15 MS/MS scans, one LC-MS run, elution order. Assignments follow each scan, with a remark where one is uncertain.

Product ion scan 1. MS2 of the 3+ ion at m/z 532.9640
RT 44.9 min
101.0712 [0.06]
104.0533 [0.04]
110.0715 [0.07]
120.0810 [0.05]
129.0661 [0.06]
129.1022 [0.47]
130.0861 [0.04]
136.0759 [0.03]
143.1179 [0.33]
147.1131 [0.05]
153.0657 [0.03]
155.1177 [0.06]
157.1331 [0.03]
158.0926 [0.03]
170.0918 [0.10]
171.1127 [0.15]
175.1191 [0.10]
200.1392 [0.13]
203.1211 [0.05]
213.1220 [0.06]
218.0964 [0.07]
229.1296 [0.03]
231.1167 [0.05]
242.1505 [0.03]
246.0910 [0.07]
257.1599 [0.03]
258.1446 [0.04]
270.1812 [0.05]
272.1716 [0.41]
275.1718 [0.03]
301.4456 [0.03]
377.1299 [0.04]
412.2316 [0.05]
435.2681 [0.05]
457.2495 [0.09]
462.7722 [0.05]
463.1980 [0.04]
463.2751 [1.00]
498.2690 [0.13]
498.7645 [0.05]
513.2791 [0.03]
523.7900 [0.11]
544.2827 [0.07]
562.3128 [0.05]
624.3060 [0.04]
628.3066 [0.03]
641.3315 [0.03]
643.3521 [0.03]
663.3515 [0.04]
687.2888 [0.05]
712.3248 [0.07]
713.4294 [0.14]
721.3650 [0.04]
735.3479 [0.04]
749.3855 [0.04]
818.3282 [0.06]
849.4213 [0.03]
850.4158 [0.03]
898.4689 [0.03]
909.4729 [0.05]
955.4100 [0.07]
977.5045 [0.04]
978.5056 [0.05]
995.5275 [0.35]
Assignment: GLVMAKPGSIQTHQK picked at isotope +2, probability 99%
Matched intensity: 38% | Bonds covered: 10 of 14 | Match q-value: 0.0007 | Precursor neutral mass: 1595.870 Da (M+2 peak) | Order not shown by the fragments: G1-L2, M4-A5, G8-I10
Assignments: 147.1131 = y1, 275.1718 = y2, 412.2316 = y3, 513.2791 = y4, 641.3315 = y5, 898.4689 = y8, 995.5275 = y9, 498.2690 = y9^2+, 562.3128 = y10^2+, 663.3515 = y12^2+, 171.1127 = b2, 270.1812 = b3, 129.1022 = y1-H2O, 130.0861 = y1-NH3, 257.1599 = y2-H2O, 258.1446 = y2-NH3, 624.3060 = y5-NH3, 977.5045 = y9-H2O, 978.5056 = y9-NH3, 143.1179 = a2, 101.0712 = imm. Q, 104.0533 = imm. M, 110.0715 = imm. H

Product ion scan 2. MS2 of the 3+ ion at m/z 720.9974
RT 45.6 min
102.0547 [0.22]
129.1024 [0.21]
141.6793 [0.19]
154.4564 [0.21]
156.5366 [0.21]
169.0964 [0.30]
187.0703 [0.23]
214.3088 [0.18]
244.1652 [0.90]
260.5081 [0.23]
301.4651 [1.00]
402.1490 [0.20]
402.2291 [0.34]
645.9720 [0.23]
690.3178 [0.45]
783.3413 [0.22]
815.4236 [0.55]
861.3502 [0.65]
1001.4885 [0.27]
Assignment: KDENESSAPAEGEGGSELQPK picked at isotope +2, probability 60%
Precursor neutral mass: 2159.970 Da (M+2 peak)
Assignments: 244.1652 = y2, 815.4236 = y8, 1001.4885 = y10, 861.3502 = b8, 129.1024 = y1-H2O, 102.0547 = imm. E

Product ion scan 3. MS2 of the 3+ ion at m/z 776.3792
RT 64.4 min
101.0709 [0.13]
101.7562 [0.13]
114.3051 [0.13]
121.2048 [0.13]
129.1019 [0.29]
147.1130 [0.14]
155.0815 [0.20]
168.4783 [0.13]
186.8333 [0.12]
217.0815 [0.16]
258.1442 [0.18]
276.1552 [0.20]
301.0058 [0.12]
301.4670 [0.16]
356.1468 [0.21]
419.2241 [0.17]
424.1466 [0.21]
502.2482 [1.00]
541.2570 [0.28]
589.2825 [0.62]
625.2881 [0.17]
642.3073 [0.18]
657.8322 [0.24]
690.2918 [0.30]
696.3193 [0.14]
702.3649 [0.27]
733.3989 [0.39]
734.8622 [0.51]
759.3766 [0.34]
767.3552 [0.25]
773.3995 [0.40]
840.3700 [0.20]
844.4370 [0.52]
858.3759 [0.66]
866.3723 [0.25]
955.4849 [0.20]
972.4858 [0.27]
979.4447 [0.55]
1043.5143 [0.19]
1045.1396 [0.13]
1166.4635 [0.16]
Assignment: TDKTDEPAPGPSSAQAALSPEEK picked at isotope +1, probability 90%
Matched intensity: 61% | Bonds covered: 12 of 22 | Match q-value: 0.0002 | Precursor neutral mass: 2326.116 Da (M+1 peak) | Order not shown by the fragments: T1-D2, K3-E6, P7-A8, P9-G10, P11-A14, P20-E21
Assignments: 147.1130 = y1, 276.1552 = y2, 502.2482 = y4, 589.2825 = y5, 702.3649 = y6, 773.3995 = y7, 844.4370 = y8, 972.4858 = y9, 657.8322 = y13^2+, 734.8622 = y15^2+, 217.0815 = b2, 690.2918 = b6, 858.3759 = b8, 129.1019 = y1-H2O, 258.1442 = y2-H2O, 955.4849 = y9-NH3, 840.3700 = b8-H2O, 155.0815 = internal PG, 356.1468 = internal PEE, 101.0709 = imm. Q

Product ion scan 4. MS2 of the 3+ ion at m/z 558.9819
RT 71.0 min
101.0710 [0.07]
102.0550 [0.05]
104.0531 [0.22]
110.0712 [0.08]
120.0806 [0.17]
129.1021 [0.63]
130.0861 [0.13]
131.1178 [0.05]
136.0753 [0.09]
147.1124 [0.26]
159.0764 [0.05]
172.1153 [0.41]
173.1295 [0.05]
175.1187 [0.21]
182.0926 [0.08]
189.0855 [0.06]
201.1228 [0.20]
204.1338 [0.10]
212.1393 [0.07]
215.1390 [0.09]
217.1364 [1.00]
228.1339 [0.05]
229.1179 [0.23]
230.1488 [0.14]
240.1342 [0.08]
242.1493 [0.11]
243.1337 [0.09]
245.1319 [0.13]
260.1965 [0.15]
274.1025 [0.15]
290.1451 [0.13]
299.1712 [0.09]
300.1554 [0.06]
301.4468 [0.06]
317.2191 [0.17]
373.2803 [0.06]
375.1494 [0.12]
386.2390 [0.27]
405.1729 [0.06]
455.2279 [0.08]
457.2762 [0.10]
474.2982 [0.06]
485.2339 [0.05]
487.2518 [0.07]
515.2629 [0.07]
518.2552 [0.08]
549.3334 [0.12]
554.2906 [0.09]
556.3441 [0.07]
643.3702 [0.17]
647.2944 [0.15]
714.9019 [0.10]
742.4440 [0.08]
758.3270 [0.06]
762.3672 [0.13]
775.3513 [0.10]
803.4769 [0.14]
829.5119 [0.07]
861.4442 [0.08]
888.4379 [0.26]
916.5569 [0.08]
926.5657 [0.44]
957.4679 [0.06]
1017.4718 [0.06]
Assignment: MITGDTKPTAGQVLLK picked at isotope +2, probability 90%
Matched intensity: 40% | Bonds covered: 6 of 15 | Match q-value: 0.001 | Precursor neutral mass: 1673.924 Da (M+2 peak) | Order not shown by the fragments: M1-I2, T3-K7, T9-V13
Assignments: 147.1124 = y1, 260.1965 = y2, 373.2803 = y3, 829.5119 = y8, 926.5657 = y9, 714.9019 = y14^2+, 245.1319 = b2, 129.1021 = y1-H2O, 130.0861 = y1-NH3, 217.1364 = a2, 274.1025 = internal TGD, 375.1494 = internal TGDT, 554.2906 = internal PTAGQV, 101.0710 = imm. Q, 104.0531 = imm. M
Probable second peptide in the scan: KTEQFQVAVSVAPAAK/3 at m/z 558.65, with 230.1488 = b2, 386.2390 = y4, 457.2762 = y5, 487.2518 = b4, 556.3441 = y6, 742.4440 = y8, 861.4442 = b7

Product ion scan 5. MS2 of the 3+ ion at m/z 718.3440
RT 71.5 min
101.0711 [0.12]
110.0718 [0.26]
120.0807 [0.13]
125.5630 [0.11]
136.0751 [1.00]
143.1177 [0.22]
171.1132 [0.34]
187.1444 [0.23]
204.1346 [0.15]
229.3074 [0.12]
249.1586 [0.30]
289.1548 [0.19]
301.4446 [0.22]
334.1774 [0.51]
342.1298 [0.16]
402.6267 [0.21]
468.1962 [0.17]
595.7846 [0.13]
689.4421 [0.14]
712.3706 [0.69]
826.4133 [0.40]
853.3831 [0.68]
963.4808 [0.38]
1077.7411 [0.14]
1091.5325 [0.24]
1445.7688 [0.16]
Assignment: VAYIPDEMAAQHNPSQQPR picked at isotope +1, probability 90%
Matched intensity: 68% | Bonds covered: 7 of 18 | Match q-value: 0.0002 | Precursor neutral mass: 2152.010 Da (M+1 peak) | Order not shown by the fragments: V1-A2, P5-A10, P14-R19
Assignments: 712.3706 = y6, 826.4133 = y7, 963.4808 = y8, 1091.5325 = y9, 853.3831 = y15^2+, 171.1132 = b2, 334.1774 = b3, 143.1177 = a2, 342.1298 = internal PDE, 101.0711 = imm. Q, 110.0718 = imm. H, 136.0751 = imm. Y

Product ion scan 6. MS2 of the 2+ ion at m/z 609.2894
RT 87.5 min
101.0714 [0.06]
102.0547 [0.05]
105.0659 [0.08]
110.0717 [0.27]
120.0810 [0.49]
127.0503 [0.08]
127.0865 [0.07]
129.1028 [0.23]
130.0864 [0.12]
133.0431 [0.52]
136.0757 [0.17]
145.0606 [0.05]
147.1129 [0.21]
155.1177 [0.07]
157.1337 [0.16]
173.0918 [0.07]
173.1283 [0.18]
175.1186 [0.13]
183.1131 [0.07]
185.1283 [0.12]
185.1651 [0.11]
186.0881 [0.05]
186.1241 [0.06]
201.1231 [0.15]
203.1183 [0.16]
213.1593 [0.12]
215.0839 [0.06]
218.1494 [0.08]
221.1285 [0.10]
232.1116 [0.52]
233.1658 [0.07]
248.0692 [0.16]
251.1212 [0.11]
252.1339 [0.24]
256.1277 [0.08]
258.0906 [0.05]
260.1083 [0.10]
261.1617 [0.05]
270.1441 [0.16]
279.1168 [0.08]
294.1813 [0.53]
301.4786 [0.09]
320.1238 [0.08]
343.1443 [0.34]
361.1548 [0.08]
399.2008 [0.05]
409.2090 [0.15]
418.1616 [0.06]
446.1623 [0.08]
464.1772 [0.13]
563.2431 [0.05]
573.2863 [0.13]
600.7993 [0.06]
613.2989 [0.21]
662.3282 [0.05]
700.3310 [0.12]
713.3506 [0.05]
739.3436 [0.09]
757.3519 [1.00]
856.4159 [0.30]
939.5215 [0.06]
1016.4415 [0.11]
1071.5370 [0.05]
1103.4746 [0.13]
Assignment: LSC[Carbamidomethyl]VGSGFDFK picked at isotope +1, probability 99%
Matched intensity: 62% | Bonds covered: 9 of 10 | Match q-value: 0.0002 | Precursor neutral mass: 1216.564 Da (M+1 peak) | Order not shown by the fragments: G7-F8
Assignments: 147.1129 = y1, 294.1813 = y2, 409.2090 = y3, 613.2989 = y5, 700.3310 = y6, 757.3519 = y7, 856.4159 = y8, 1016.4415 = y9, 1103.4746 = y10, 201.1231 = b2, 361.1548 = b3, 129.1028 = y1-H2O, 130.0864 = y1-NH3, 739.3436 = y7-H2O, 183.1131 = b2-H2O, 343.1443 = b3-H2O, 173.1283 = a2, 127.0503 = internal GS-H2O, 145.0606 = internal GS, 232.1116 = internal C[Carbamidomethyl]V-CO, 248.0692 = internal SC[Carbamidomethyl], 260.1083 = internal C[Carbamidomethyl]V, 320.1238 = internal GFD, 120.0810 = imm. F, 133.0431 = imm. C(cam)

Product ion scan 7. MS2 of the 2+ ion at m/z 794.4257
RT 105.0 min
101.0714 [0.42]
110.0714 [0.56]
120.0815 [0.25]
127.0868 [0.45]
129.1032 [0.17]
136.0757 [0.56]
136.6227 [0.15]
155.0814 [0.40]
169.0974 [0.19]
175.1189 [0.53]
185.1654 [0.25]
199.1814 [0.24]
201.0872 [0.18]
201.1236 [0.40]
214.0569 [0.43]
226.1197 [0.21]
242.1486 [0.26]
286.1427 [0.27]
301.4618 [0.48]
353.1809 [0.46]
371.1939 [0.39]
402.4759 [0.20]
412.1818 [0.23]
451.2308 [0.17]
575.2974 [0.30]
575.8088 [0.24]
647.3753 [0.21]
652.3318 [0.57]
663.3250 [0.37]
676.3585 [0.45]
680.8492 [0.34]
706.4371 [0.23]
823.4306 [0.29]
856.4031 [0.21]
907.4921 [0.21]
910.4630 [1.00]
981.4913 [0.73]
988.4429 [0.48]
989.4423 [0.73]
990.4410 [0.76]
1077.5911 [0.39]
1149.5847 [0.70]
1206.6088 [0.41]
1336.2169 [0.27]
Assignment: LLGPGPAASFSVSVER picked at isotope +1, probability 90%
Matched intensity: 36% | Bonds covered: 9 of 15 | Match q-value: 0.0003 | Precursor neutral mass: 1586.837 Da (M+1 peak) | Order not shown by the fragments: P6-A7, S11-E15
Assignments: 175.1189 = y1, 676.3585 = y6, 823.4306 = y7, 910.4630 = y8, 981.4913 = y9, 1149.5847 = y11, 575.2974 = y11^2+, 1206.6088 = y12, 652.3318 = y13^2+, 680.8492 = y14^2+, 199.1814 = a2, 226.1197 = internal GPA, 120.0815 = imm. F

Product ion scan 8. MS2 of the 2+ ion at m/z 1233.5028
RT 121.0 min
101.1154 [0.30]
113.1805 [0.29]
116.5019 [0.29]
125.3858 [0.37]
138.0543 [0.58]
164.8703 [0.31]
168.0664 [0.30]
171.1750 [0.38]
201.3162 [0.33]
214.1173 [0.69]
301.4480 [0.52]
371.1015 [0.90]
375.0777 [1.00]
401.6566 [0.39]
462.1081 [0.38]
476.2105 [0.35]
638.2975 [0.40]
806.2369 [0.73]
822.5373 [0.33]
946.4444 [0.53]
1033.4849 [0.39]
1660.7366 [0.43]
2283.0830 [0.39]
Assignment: C[Pyro-carbamidomethyl]AC[Carbamidomethyl]SSQEPYFGYSGAFNC[Carbamidomethyl]LHK, probability 40%
Precursor neutral mass: 2464.991 Da
Assignments: 946.4444 = y8, 1033.4849 = y9, 1660.7366 = y14, 375.0777 = b3, 462.1081 = b4, 806.2369 = b7

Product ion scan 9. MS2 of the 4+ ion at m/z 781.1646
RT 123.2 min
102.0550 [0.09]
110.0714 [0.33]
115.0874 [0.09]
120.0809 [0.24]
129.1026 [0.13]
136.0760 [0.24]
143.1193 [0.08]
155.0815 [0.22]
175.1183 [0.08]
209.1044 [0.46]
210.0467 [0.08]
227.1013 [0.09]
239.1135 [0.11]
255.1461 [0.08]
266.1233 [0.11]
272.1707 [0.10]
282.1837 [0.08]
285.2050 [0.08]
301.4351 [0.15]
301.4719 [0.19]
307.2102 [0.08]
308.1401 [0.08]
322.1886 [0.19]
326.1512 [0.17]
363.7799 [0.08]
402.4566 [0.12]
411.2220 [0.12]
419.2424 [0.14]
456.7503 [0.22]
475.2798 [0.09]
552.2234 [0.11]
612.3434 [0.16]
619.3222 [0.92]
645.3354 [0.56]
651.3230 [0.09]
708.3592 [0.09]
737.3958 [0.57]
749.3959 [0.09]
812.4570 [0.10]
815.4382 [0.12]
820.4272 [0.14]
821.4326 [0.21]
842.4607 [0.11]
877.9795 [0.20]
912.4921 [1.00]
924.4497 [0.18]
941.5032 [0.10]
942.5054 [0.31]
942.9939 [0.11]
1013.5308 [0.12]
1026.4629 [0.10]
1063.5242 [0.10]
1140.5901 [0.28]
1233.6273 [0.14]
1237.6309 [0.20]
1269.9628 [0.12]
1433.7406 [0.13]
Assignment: AHLESLGLSRPSPQPLAEPPMPGLPEFPR picked at isotope +1, probability 99%
Matched intensity: 65% | Bonds covered: 15 of 28 | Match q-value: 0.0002 | Precursor neutral mass: 3120.629 Da (M+1 peak) | Order not shown by the fragments: A1-H2, E4-G7, S9-Q14, P15-L16, P20-M21, G23-L24, P25-E26
Assignments: 175.1183 = y1, 272.1707 = y2, 419.2424 = y3, 645.3354 = y5, 815.4382 = y7, 912.4921 = y8, 456.7503 = y8^2+, 1140.5901 = y10, 1237.6309 = y11, 619.3222 = y11^2+, 209.1044 = b2, 322.1886 = b3, 708.3592 = b7, 411.2220 = b8^2+, 737.3958 = b14^2+, 842.4607 = b16^2+, 877.9795 = b17^2+, 942.5054 = b18^2+, 255.1461 = y2-NH3, 155.0815 = internal PG, 227.1013 = internal EP, 326.1512 = internal PPM, 102.0550 = imm. E, 110.0714 = imm. H, 120.0809 = imm. F

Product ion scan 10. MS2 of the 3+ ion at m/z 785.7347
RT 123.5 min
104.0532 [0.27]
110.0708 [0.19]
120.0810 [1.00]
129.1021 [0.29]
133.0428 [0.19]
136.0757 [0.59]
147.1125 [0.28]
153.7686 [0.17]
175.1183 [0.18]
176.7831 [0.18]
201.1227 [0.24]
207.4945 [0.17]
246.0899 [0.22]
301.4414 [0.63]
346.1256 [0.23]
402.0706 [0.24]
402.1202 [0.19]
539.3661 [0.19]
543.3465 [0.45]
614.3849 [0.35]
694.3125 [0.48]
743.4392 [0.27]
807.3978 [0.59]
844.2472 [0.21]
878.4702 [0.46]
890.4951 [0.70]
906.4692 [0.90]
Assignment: RFVC[Carbamidomethyl]MLVTEDNVFEAPTVVK picked at isotope +1, probability 90%
Matched intensity: 65% | Bonds covered: 7 of 19 | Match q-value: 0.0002 | Precursor neutral mass: 2354.182 Da (M+1 peak) | Order not shown by the fragments: R1-M5, T8-V12, F13-E14, P16-V19
Assignments: 147.1125 = y1, 543.3465 = y5, 614.3849 = y6, 890.4951 = y8, 694.3125 = b5, 807.3978 = b6, 906.4692 = b7, 129.1021 = y1-H2O, 878.4702 = a7, 201.1227 = internal VT, 346.1256 = internal TED, 104.0532 = imm. M, 120.0810 = imm. F, 133.0428 = imm. C(cam)

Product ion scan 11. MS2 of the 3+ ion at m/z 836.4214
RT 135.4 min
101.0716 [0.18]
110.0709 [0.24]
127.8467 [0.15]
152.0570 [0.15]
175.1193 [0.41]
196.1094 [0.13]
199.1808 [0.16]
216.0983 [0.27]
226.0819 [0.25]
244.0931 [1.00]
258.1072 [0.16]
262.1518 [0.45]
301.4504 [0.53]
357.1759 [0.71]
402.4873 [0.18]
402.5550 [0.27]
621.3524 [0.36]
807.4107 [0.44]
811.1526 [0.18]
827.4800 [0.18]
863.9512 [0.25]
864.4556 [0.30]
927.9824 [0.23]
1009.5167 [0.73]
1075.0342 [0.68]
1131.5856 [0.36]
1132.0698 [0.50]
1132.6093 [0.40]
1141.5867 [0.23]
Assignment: NELMYQLEQDRDLQAILQER picked at isotope +2, probability 90%
Matched intensity: 63% | Bonds covered: 8 of 19 | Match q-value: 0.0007 | Precursor neutral mass: 2506.242 Da (M+2 peak) | Order not shown by the fragments: N1-E2, E8-D10, R11-E19
Assignments: 175.1193 = y1, 621.3524 = y10^2+, 807.4107 = y13^2+, 863.9512 = y14^2+, 927.9824 = y15^2+, 1009.5167 = y16^2+, 1075.0342 = y17^2+, 1131.5856 = y18^2+, 244.0931 = b2, 357.1759 = b3, 226.0819 = b2-H2O, 216.0983 = a2, 258.1072 = internal EQ, 101.0716 = imm. Q, 864.4556 = y14^2+ iso1

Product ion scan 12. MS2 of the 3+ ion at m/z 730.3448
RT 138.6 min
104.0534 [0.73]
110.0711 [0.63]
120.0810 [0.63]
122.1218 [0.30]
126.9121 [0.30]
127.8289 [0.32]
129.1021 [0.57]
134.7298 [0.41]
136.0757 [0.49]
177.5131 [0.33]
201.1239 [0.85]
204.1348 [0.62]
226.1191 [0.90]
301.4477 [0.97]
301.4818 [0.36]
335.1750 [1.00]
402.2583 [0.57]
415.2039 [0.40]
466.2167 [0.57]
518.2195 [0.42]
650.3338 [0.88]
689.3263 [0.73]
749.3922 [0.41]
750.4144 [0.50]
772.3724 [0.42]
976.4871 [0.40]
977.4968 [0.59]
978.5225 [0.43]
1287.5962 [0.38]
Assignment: KADC[Carbamidomethyl]TITMSDSDLVALMMGK picked at isotope +2, probability 90%
Matched intensity: 40% | Bonds covered: 7 of 19 | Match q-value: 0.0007 | Precursor neutral mass: 2188.013 Da (M+2 peak) | Order not shown by the fragments: K1-I6, T7-S11, D12-L13, A15-L16, G19-K20
Assignments: 204.1348 = y2, 335.1750 = y3, 466.2167 = y4, 650.3338 = y6, 749.3922 = y7, 977.4968 = y9, 689.3263 = b6, 129.1021 = y1-H2O, 772.3724 = b7-H2O, 104.0534 = imm. M

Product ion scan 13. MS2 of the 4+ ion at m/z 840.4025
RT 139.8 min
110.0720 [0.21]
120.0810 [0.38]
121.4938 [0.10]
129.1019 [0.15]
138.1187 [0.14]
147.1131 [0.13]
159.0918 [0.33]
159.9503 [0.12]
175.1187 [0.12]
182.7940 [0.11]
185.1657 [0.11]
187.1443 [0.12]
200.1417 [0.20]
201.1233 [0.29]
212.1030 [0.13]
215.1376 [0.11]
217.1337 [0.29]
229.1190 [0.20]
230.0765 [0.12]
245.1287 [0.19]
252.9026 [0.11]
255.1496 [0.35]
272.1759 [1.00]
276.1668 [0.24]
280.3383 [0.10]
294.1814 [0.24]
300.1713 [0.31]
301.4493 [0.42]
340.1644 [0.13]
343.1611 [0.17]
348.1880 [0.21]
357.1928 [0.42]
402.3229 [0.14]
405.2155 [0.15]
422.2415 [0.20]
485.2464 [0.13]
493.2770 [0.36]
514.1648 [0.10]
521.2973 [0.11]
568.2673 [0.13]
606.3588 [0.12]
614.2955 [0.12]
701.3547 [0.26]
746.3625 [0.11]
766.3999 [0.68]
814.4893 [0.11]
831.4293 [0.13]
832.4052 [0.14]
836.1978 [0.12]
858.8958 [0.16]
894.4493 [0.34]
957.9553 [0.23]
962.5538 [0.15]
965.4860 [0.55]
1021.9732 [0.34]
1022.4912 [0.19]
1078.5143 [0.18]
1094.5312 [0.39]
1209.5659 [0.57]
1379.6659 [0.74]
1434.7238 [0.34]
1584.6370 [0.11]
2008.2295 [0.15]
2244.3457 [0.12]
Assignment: DLNLDGFN[Deamidated]DVVIGAPLEDDHGGAVYIYHGSGK, probability 50%; else DLNLDGFNDVVIGAPLEDDHGGAVYIYHGSGK picked at isotope +1, probability 35%
Precursor neutral mass: 3357.581 Da
Assignments (first sequence): 147.1131 = y1, 348.1880 = y4, 485.2464 = y5, 957.9553 = y18^2+, 1021.9732 = y20^2+, 1078.5143 = y21^2+, 229.1190 = b2, 343.1611 = b3, 129.1019 = y1-H2O, 1209.5659 = b24-NH3^2+, 201.1233 = a2, 110.0720 = imm. H, 120.0810 = imm. F

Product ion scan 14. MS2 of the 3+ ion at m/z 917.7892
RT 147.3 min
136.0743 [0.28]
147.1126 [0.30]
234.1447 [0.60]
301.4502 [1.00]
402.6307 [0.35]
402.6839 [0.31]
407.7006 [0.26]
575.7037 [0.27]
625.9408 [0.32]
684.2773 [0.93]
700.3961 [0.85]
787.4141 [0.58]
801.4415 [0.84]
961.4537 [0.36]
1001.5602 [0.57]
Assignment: QGAAC[Carbamidomethyl]NVLFLNSVDMESLTGPQAISK picked at isotope +1, probability 60%
Precursor neutral mass: 2750.346 Da (M+1 peak)
Assignments: 147.1126 = y1, 234.1447 = y2, 700.3961 = y7, 801.4415 = y8, 1001.5602 = y10, 961.4537 = b9, 684.2773 = b7-NH3

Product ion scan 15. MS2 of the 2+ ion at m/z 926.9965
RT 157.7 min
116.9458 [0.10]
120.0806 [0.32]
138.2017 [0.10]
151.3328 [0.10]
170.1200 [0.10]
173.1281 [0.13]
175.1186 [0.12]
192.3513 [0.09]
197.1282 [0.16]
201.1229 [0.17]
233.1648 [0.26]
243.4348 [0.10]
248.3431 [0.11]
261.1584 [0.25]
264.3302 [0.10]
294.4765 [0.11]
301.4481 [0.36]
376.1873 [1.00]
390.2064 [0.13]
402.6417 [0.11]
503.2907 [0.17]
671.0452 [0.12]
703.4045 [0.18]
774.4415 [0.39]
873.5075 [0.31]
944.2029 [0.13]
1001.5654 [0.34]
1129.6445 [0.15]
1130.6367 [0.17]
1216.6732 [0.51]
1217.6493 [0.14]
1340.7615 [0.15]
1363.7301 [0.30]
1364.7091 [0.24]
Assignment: LFDIFSQQVATVIQSR picked at isotope +1, probability 85%
Matched intensity: 65% | Bonds covered: 12 of 15 | Precursor neutral mass: 1851.978 Da (M+1 peak) | Order not shown by the fragments: L1-F2, T11-V12, Q14-S15
Assignments: 175.1186 = y1, 390.2064 = y3, 503.2907 = y4, 703.4045 = y6, 774.4415 = y7, 873.5075 = y8, 1001.5654 = y9, 1129.6445 = y10, 1216.6732 = y11, 1363.7301 = y12, 261.1584 = b2, 376.1873 = b3, 233.1648 = a2, 173.1281 = internal TV-CO, 201.1229 = internal TV, 120.0806 = imm. F

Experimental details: Organism of origin: Sus scrofa domesticus. Cleaved with trypsin. Instrument = Q Exactive HF; fragmentation = HCD.